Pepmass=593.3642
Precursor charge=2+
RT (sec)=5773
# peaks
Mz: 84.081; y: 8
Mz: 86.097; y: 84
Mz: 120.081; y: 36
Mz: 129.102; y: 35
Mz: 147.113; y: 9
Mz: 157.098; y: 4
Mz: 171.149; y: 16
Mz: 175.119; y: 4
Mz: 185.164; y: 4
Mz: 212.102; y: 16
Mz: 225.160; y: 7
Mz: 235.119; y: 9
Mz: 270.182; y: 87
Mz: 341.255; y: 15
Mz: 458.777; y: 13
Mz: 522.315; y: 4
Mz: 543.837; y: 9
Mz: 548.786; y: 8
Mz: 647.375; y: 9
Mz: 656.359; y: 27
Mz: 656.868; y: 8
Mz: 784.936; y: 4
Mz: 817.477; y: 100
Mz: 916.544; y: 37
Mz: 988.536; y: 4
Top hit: VGLVGLETAAKK
Match confidence: near certain
Alternatives: -
Chemical formula: C53H96N14O16 | Theoretical neutral mass: 1184.7129 Da | Mass error: +0.8 ppm | Neutral mass: 1184.714 Da | Order taken from the database: G5-L6, E7-K11
Fragment annotation:
mz,ion
147.113,y1
647.375,y6
817.477,y8
916.544,y9
458.777,y9²⁺
543.837,y11²⁺
157.098,b2
270.182,b3
129.102,a2
84.081,imm K-NH3
86.097,imm L/I

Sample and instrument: Taxonomy: Pseudomonas putida KT2440. The sample: strain: PaW85 (KT2440 isogenic); material: whole cells; genotype: rluA deletion; medium: M9 glucose + casamino acids; time: mid-log phase. Digestion was done with trypsin. Acquisition instrument: LTQ Orbitrap XL.